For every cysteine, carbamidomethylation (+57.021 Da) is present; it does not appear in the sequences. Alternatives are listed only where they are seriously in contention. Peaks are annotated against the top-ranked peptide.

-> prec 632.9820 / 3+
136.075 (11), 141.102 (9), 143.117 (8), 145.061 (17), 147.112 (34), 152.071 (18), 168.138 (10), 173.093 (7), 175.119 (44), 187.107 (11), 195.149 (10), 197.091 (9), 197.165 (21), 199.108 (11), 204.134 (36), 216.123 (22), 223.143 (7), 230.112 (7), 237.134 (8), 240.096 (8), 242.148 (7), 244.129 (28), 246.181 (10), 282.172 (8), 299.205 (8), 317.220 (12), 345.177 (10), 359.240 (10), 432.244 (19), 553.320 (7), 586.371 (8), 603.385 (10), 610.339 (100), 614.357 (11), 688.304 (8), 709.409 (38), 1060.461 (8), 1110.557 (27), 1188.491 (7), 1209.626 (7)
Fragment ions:
175.119: y(1)+ +R
359.240: y(3)+ +AI
553.320: y(5)+ +GH
610.339: y(6)+ +G
709.409: y(7)+ +V
1110.557: y(11)+
1209.626: y(12)+ +V
145.061: b(2)+ +SG
244.129: b(3)+ +V
688.304: b(6)+ +YQH[Oxidation]
1060.461: b(10)+
187.107: int(VS)
136.075: imm. Y
Ranking: {"SGVYQH[Oxidation]VSGEQVGGHAIR": "70%"}
Neutral mass: 1895.924 Da

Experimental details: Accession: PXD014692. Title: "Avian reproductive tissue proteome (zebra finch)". Species sampled: Taeniopygia guttata. Conditions of this sample: run type: fraction series; extract: RIPA buffer protein extract, SDS-PAGE in-gel tryptic digest. Digestion was done with trypsin. Measured on Q Exactive (HCD).